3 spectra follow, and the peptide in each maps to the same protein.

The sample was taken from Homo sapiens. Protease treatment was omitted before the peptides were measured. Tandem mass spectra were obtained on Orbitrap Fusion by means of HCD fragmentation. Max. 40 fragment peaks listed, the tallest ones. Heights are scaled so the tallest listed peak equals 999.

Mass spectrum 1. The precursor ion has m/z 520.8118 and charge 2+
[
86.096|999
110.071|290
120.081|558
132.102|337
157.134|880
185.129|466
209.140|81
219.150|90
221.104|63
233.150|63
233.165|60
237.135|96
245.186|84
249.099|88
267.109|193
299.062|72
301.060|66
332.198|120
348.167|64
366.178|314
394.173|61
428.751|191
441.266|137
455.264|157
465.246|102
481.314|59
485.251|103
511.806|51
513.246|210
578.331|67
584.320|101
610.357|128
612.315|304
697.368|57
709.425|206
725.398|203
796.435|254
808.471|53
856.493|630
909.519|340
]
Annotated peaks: y1+ +L at 132.10 | y2+ +L at 245.19 | y4+ +HV at 481.31 | y5+ +E at 610.36 | y6+ +V at 709.43 | y7+ +F at 856.49 | y7++ at 428.75 | b2+ +AL at 185.13 | b3+ +F at 332.20 | b6+ +VEH at 697.37 | b7+ +V at 796.44 | b8+ +L at 909.52 | b8++ at 455.26 | a2+ at 157.13 | precursor-H2O++ at 511.81 | int(HV-CO) at 209.14 | int(HV) at 237.14 | int(EH-H2O) at 249.10 | int(EH) at 267.11 | int(VEH-H2O) at 348.17 | int(VEH) at 366.18 | int(VEHV) at 465.25 | int(FVEH) at 513.25 | imm(L/I) at 86.10 | imm(H) at 110.07 | imm(F) at 120.08
Possible peptides:
1. ALFVEHVLL 99%

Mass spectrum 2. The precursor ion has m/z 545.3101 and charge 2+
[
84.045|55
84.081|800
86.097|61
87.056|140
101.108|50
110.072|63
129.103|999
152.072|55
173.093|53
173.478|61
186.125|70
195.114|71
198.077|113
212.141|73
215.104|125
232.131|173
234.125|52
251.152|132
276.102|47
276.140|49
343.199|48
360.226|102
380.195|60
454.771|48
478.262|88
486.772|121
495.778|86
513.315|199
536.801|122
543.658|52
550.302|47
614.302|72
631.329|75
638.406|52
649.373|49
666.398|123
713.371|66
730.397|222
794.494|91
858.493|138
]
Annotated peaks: y2+ +NV at 232.13 | y3+ +K at 360.23 | b2+ +KM[Oxidation] at 276.14 | b5+ +QLN at 631.33 | b6+ +V at 730.40 | b7+ +K at 858.49 | b8++ +N at 486.77 | y2-NH3+ at 215.10 | y3-NH3+ at 343.20 | b2-CH4SO+ at 212.14 | b5-NH3+ at 614.30 | b6-CH4SO+ at 666.40 | b6-NH3+ at 713.37 | b7-CH4SO+ at 794.49 | b8-NH3++ at 478.26 | a1+ at 101.11 | precursor-CH4SO++ at 513.32 | precursor-NH3++ at 536.80 | imm(Q-NH3) at 84.05 | imm(K-NH3) at 84.08 | imm(L/I) at 86.10 | imm(N) at 87.06
Possible peptides:
1. KM[Oxidation]QLNVKNV 99%

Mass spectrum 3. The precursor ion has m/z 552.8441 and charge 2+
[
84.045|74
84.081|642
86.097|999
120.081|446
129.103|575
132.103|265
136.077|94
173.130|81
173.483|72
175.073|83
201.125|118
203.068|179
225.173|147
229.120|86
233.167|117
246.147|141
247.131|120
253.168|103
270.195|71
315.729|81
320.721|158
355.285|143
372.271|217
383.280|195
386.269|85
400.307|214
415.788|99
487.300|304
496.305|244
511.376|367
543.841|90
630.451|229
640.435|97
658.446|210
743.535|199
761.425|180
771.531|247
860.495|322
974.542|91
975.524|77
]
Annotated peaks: y1+ +L at 132.10 | y2+ +D at 247.13 | b2+ +RL at 270.20 | b3+ +I at 383.28 | b4+ +K at 511.38 | b5+ +F at 658.45 | b6+ +L at 771.53 | b6++ at 386.27 | b8++ +SD at 487.30 | y2-H2O+ at 229.12 | b2-NH3+ at 253.17 | b5-H2O+ at 640.44 | b5-H2O++ at 320.72 | a3+ at 355.29 | a5+ at 630.45 | a6+ at 743.54 | precursor-H2O++ at 543.84 | int(LS-CO) at 173.13 | int(SD-CO) at 175.07 | int(LS) at 201.13 | int(SD) at 203.07 | imm(K-NH3) at 84.08 | imm(L/I) at 86.10 | imm(F) at 120.08
Possible peptides:
1. RLIKFLSDL 99%

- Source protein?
  E3 ubiquitin-protein ligase RNF213 (RNF213, Q63HN8).